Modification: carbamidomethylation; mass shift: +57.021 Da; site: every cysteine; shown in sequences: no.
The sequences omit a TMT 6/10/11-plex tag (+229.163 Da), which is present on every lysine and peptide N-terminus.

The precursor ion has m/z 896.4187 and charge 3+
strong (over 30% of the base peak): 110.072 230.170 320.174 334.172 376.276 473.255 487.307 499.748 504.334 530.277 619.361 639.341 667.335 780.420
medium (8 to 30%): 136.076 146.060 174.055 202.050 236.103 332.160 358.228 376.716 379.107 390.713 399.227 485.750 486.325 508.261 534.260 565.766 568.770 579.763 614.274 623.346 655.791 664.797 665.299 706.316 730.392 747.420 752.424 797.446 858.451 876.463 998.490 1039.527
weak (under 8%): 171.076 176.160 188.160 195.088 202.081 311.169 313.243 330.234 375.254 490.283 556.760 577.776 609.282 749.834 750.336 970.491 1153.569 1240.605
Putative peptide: QDGHLW(+31.99)CSTTSNYEQDQK
Est. probability: 90%
Next best: none
Formula: C107[13C]8H173N29[15N]2O41S; Calculated monoisotopic mass: 2686.2335 Da; Intensity explained: 76%; Backbone bonds with an ion: 15 of 17; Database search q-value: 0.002; From protein: Fibronectin (Fn1, P11276); Protein's organism: Mus musculus
Fragment matches: y1 +K 376.276; y2 +Q 504.334; y3 +D 619.361; y4 +Q 747.420; y5 +E 876.463; y6 +Y 1039.527; y7 +N 1153.569; y8 +S 1240.605; b1 +Q 358.228; b2 +D 473.255; b3 +G 530.277; b4 +H 667.335; b4^2 334.172; b5 +L 780.420; b5^2 390.713; b6 +W(+31.99) 998.490; b6^2 499.748; b7^2 +C 579.763; y2-H2O 486.325; y2-NH3 487.307; y4-NH3 730.392; y5-H2O 858.451; y7-NH3^2 568.770; b8-H2O^2 614.274; b9-H2O^2 664.797; a1 330.234; a4 639.341; a5 752.424; a6 970.491; int. GH 195.088; int. SN 202.081; int. LW(+31.99) 332.160; int. W(+31.99)C 379.107; imm. H 110.072; imm. Y 136.076; intact tag 230.170; b9-H2O^2+i 665.299

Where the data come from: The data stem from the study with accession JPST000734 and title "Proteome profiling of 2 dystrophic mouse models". Source organism: Mus musculus. Sample conditions: strain: C57BL/6 background; material: tibialis anterior muscle; health: mixed: healthy and Duchenne muscular dystrophy models; multiplexed genotypes: wild type, mdx, mdx52 (3 mice each); fraction: IEF fraction 52. Digestion protease: trypsin. Recorded with HCD fragmentation (instrument: Q Exactive).